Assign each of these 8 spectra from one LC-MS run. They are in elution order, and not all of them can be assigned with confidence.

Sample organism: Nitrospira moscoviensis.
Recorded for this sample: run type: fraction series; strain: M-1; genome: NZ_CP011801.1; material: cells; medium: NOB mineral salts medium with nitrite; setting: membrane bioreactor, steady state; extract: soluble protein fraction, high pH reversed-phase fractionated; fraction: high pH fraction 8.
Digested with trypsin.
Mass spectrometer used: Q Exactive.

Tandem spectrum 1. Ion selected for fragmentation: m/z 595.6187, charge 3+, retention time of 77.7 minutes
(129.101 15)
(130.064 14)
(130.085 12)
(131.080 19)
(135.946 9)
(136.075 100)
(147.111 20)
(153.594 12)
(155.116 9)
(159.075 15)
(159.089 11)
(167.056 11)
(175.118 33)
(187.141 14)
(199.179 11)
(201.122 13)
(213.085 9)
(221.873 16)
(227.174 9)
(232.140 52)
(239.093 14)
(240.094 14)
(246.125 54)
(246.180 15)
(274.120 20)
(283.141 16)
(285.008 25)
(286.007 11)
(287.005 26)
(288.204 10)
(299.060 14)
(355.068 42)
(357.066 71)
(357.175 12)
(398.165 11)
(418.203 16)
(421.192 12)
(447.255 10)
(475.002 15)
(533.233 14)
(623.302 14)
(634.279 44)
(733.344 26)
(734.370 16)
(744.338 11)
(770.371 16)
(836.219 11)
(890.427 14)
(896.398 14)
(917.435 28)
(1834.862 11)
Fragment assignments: imm(Y) 136.075; y(1) 175.118; a(2) 201.122; y(2) 232.140; b(3) 357.175; y(4) 418.203; y(5) 533.233; y(6) 634.279; y(7) 733.344; y(8) 896.398
Ranking:
* LDQVADVFYVTDADGR as its M+1 isotope: 0.99
Calculated monoisotopic mass: 1782.8424 Da
Protein match: Bifunctional uridylyltransferase/uridylyl-removing enzyme (glnD, A0A0K2GAR8)
Protein positions: 848-863
Precursor neutral mass: 1783.834 Da (M+1 peak)
Residues whose order the peaks leave open: L1-Q3, V4-F8, A13-D14

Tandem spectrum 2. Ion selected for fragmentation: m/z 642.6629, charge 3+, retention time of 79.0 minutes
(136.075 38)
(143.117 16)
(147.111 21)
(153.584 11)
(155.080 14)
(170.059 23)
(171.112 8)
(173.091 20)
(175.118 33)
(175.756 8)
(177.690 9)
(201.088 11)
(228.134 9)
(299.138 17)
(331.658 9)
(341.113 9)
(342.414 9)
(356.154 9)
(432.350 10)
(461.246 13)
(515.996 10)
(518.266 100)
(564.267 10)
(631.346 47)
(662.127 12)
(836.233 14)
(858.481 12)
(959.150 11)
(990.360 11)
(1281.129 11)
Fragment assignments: int(GI-CO) 143.117; int(GI) 171.112; a(2) 173.091; y(1) 175.118; b(2) 201.088; int(GGI) 228.134; y(4) 461.246; y(5) 518.266; y(6) 631.346; y(9) 858.481
Ranking:
* EALEDKFSFGGILGANTR as its M+1 isotope: 0.90
Calculated monoisotopic mass: 1923.9690 Da
Protein match: Sigma-54 dependent transcriptional regulator (NITMOv2_3630, A0A0K2GHD4)
Protein positions: 133-150
Precursor neutral mass: 1924.967 Da (M+1 peak)
Residues whose order the peaks leave open: E1-A2, L3-F9, G10-I12, A15-T17

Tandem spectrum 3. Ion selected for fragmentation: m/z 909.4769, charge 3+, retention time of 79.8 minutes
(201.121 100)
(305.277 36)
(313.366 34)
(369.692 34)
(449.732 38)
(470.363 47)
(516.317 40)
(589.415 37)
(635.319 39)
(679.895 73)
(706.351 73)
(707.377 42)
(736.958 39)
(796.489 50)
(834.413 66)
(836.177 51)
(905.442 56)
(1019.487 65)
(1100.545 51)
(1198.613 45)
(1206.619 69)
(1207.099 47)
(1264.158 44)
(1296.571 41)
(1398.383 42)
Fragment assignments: b(2) 201.121; y(5) 635.319; b(12)(2+) 679.895; y(6) 706.351; b(7) 796.489; y(7) 834.413; y(8) 905.442; y(9) 1019.487; y(21)(2+) 1206.619; y(11) 1296.571
Ranking:
* SILNVLRPHLSQAYNNAQAVTEMR as its M+1 isotope: 0.60
* SILNVLRPHLSQAYN[+0.9840]NAQAVTEMR: 0.25
Deamidation and a 13C precursor both add about 1 Da.
Protein match: HTH luxR-type domain-containing protein (NITMOv2_1813, A0A0K2GBB2)
Protein positions: 161-184
Precursor neutral mass: 2725.409 Da (M+1 peak)

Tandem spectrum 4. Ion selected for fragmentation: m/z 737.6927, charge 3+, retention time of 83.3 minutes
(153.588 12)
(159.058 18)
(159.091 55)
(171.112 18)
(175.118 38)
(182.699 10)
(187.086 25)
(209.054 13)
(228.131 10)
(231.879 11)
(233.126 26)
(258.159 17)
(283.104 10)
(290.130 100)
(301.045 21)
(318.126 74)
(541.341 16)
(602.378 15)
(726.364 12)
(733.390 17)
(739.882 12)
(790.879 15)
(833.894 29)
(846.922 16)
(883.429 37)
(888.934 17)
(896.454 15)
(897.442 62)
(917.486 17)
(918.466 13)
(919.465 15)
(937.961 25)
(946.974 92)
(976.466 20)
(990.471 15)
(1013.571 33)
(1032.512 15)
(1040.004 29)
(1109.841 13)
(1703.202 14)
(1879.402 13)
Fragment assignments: imm(W) 159.091; a(2) 290.130; b(2) 318.126; y(4) 602.378; y(13)(2+) 846.922; y(14)-NH3(2+) 888.934; y(14)(2+) 897.442; y(7) 917.486; y(15)-H2O(2+) 937.961; y(15)(2+) 946.974; y(8) 1032.512; y(16)(2+) 1040.004
Ranking:
* MWVTIFREDDEADRLWK as its M+1 isotope: 0.90
Calculated monoisotopic mass: 2209.0626 Da
Protein match: Alanine--tRNA ligase (alaS, A0A0K2GD80)
Protein positions: 126-142
Precursor neutral mass: 2210.056 Da (M+1 peak)
Residues whose order the peaks leave open: I5-D9, E11-D13, R14-K17

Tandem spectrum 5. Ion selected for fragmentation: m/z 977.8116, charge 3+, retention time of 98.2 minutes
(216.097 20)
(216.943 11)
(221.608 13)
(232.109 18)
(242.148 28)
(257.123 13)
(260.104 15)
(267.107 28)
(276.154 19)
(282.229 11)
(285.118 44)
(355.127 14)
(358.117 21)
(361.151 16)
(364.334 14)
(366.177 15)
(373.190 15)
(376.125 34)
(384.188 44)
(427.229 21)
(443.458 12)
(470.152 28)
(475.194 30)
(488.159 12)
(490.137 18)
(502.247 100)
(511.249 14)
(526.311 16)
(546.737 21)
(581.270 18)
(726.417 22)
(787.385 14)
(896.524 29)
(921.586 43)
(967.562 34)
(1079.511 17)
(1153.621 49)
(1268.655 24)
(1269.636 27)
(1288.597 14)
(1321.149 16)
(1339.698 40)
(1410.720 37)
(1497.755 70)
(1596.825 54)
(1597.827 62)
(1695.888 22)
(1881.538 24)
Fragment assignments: b(2) 216.097; int(AAV) 242.148; int(GAGA) 257.123; b(3)-H2O 358.117; int(TC[+57.0215]V) 361.151; int(C[+57.0215]VL) 373.190; b(3) 376.125; b(4) 475.194; y(4) 526.311; y(6) 726.417; y(8) 896.524; y(9) 967.562; y(11) 1153.621; y(12) 1268.655; y(13) 1339.698; y(14) 1410.720; y(15) 1497.755; y(16) 1596.825; y(16) M+1 1597.827; y(17) 1695.888
Ranking:
* NTC[+57.0215]VLFGDGAGAAVVSAADGEAGILSTHLR as its M+2 isotope: 0.90
Calculated monoisotopic mass: 2928.4400 Da
Protein match: Beta-ketoacyl-[acyl-carrier-protein] synthase III (fabH, A0A0K2G811)
Protein positions: 151-180
Precursor neutral mass: 2930.413 Da (M+2 peak)
Residues whose order the peaks leave open: N1-T2, L5-A13, G20-E21, G23-I24, L25-S26, T27-R30

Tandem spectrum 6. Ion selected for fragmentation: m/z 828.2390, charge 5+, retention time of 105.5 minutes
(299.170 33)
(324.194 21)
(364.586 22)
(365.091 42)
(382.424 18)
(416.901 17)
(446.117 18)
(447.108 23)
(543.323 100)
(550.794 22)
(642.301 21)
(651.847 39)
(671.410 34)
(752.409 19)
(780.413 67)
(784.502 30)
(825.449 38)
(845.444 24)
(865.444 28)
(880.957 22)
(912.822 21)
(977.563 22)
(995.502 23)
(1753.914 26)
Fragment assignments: int(VQA) 299.170; b(3)-H2O 324.194; y(5) 543.323; y(12)(2+) 651.847; y(6) 671.410; y(15)(2+) 780.413; y(7) 784.502; b(8) 825.449
Ranking:
* EIVQAGNIIIFIDELHTLVGAGAAEGSIDASNMLKPALSR as its M+3 isotope: 0.45
* EIVQAGN[+0.9840]IIIFIDELHTLVGAGAAEGSIDASNMLKPALSR as its M+2 isotope: 0.10
Deamidation and a 13C precursor both add about 1 Da.
Precursor neutral mass: 4136.159 Da (M+3 peak)

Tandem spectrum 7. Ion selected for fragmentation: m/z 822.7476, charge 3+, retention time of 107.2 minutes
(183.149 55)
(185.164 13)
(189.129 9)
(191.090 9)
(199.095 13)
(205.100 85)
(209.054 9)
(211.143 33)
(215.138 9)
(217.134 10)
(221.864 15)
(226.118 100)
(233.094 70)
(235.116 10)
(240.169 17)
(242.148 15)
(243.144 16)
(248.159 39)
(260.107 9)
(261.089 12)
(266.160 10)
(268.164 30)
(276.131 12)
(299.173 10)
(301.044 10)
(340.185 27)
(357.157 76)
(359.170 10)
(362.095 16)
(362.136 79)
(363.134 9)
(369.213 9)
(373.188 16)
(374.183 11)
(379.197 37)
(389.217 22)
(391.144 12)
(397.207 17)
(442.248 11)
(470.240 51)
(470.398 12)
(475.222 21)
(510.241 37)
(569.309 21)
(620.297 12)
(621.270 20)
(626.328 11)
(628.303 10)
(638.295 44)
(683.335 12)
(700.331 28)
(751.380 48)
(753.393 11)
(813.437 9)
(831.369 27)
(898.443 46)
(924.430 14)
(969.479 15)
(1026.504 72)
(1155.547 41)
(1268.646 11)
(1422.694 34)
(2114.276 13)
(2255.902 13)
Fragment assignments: int(LP-CO) 183.149; a(2) 205.100; int(LP) 211.143; int(PQ) 226.118; b(2) 233.094; int(LQ) 242.148; y(2) 248.159; int(QM) 260.107; int(ME) 261.089; int(GPL) 268.164; int(GAF) 276.131; int(ELP) 340.185; int(PQM) 357.157; b(3) 362.136; int(QML) 373.188; y(3) 379.197; int(FLQ) 389.217; int(QMM) 391.144; int(GPLE) 397.207; int(LPQM) 470.240; b(4) 475.222; y(4) 510.241; int(PQMLV) 569.309; y(5)-NH3 621.270; int(PQMLVG) 626.328; y(5) 638.295; y(12)(2+) 683.335; b(6) 700.331; y(6) 751.380; b(7) 831.369; y(7) 898.443; y(8) 969.479; y(9) 1026.504; y(10) 1155.547; y(11) 1268.646; y(13) 1422.694
Ranking:
* TMELPQMLVGPLEGAFLQMMTK as its M+1 isotope: 0.99
Calculated monoisotopic mass: 2464.2238 Da
Protein match: O-methyltransferase MdmC (mdmC, A0A0K2G8R7)
Protein positions: 34-55
Precursor neutral mass: 2465.221 Da (M+1 peak)
Residues whose order the peaks leave open: T1-M2, P5-Q6, L8-V9, T21-K22

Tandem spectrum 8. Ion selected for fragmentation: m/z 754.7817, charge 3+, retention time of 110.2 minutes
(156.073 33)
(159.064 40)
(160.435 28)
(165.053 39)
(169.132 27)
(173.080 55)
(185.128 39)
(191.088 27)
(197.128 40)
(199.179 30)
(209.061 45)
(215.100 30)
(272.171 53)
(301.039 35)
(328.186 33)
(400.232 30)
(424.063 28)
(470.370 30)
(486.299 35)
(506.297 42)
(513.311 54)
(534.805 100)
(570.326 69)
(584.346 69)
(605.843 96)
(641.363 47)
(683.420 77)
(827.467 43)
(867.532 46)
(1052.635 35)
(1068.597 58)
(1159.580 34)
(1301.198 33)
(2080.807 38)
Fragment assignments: a(2) 169.132; b(2) 197.128; y(2) 272.171; int(VLD) 328.186; y(3) 400.232; y(4) 513.311; y(5) 584.346; y(6) 683.420; b(8) 827.467; y(8) 867.532; b(11) 1068.597
Ranking:
* VPVVLDGFIAGAAALIAVALQPR as its M+1 isotope: 0.90
Calculated monoisotopic mass: 2260.3307 Da
Protein match: Nicotinate-nucleotide--dimethylbenzimidazole phosphoribosyltransferase (cobT, A0A0K2GCC8)
Protein positions: 259-281
Precursor neutral mass: 2261.323 Da (M+1 peak)
Residues whose order the peaks leave open: V1-P2, V3-F8, I9-G11, A12-L15, I16-A17, P22-R23